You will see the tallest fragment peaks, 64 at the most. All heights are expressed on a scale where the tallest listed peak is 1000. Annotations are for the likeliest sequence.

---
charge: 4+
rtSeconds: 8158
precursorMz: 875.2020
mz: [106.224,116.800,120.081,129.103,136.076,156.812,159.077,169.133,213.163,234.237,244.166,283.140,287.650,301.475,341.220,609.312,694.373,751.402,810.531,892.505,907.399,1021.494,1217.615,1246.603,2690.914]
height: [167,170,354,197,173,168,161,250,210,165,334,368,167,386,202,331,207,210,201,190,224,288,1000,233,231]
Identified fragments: {"y2": 244.166, "y9": 1021.494, "y11": 1217.615, "y11^2": 609.312, "b2": 213.163, "b3": 341.220, "y1-18": 129.103, "internal SA": 159.077, "internal ANP": 283.140, "immonium F": 120.081, "immonium Y": 136.076}
Best hit: VIQAQTAFSANPANPAILSEASVPVSQDGNLYPK
Conf.: 60%

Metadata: The sample material stems from Sus scrofa domesticus. Proteolytic enzyme: trypsin. MS2 spectra: HCD, acquired on Q Exactive HF.